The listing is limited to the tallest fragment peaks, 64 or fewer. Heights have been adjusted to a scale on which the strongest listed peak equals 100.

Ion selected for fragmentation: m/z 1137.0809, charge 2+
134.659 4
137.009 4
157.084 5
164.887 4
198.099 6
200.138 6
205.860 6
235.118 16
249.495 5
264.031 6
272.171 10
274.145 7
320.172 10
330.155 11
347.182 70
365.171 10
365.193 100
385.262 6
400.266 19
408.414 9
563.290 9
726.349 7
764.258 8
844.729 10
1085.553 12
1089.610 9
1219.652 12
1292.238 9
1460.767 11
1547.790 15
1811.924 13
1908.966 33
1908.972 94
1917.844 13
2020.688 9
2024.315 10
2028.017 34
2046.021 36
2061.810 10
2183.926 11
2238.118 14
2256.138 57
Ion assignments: y2 = 272.171, y3 = 400.266, y9 = 1089.610, y12 = 1460.767, y13 = 1547.790, y15 = 1811.924, y16 = 1908.972, y17 = 2046.021, b3 = 365.193, b5 = 563.290, b6 = 726.349, y17-H2O = 2028.017, b3-H2O = 347.182, a2 = 200.138, int. HP = 235.118
Proposed peptides:
  NIHPTYSLEEFVNSLEKPR, probability 99%
Calculated mass: 2272.1488 Da; Precursor error: -0.7 ppm; Share of listed intensity explained: 60%; Bond coverage: 9 of 18; Protein: 6-phosphogluconate dehydrogenase, decarboxylating (gnd, Q931R3); Residues: 49-67; Measured neutral mass: 2272.147 Da; Order not shown by the fragments: N1-I2, L8-E10, F11-E16, P18-R19

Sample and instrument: Derived from Staphylococcus aureus. The study asks how host-mediated stress (acidic pH, neutrophils, murine abscesses) and antibiotic treatment promote antibiotic-tolerant persisters in Staphylococcus aureus. Proteomics of insoluble protein fractions was used to link protein aggregation with dormancy and regrowth. Sample conditions: extract: insoluble protein fraction, trypsin digest. Proteolysis: trypsin. Instrument for these spectra: Q Exactive.